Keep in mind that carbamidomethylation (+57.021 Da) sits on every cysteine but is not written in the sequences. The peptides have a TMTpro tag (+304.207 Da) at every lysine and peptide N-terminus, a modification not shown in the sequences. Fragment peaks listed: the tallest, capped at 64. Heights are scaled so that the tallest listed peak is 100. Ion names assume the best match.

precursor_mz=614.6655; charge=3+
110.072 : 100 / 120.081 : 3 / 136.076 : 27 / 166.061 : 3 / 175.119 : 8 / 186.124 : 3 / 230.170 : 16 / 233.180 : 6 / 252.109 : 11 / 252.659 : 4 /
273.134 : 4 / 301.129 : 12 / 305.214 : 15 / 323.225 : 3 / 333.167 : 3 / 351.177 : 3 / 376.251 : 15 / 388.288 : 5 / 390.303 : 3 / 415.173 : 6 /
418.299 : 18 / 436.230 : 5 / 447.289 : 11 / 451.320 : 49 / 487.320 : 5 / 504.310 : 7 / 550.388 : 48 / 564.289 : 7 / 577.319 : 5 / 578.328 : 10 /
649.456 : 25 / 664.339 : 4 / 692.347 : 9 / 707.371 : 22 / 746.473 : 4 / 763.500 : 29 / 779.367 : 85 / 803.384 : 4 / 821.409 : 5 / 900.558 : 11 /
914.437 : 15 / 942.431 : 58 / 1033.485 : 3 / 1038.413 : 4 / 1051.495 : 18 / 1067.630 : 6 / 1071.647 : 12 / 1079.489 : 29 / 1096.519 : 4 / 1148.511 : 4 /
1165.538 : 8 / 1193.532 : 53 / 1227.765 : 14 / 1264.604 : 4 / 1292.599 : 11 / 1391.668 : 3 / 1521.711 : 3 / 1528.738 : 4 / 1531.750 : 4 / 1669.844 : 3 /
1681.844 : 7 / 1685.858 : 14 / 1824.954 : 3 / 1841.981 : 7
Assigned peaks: H immonium (110.07) | Y immonium (136.08) | int. HN (252.11) | int. YH-CO (273.13) | int. YH (301.13) | cleaved tag (305.21) | int. HNV (351.18) | b1 (376.25) | int. YHN (415.17) | b2 (447.29) | y1 (451.32) | b3 (504.31) | y2 (550.39) | y3 (649.46) | b4 (664.34) | y4-NH3 (746.47) | y4 (763.50) | b5 (779.37) | y5 (900.56) | a6 (914.44) | b6 (942.43) | a7 (1051.50) | b7 (1079.49) | a8 (1165.54) | b8 (1193.53) | a9 (1264.60) | b9 (1292.60) | b10 (1391.67) | precursor (1841.98)
Sequence: AAGCDYHNVVK (very strong)
Mods: only the fixed ones | Molecular formula: C68[13C]14H130N18[15N]4O23S | Theoretical neutral mass: 1840.9751 Da | Share of listed intensity explained: 74% | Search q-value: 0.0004 | Taxon: Python bivittatus | Measured neutral mass: 1840.975 Da | Order not fixed by the main ion series: none

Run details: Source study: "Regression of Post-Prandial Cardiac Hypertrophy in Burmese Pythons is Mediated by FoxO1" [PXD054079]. Taxonomy: Python bivittatus. Sample conditions: material: heart ventricle tissue; mixed: pooled feeding timepoints (TMT multiplex). The protease here was trypsin. Mass spectrometer used: Q Exactive HF-X. Fragment m/z values are singly charged equivalents where a charge could be assigned, and as recorded otherwise.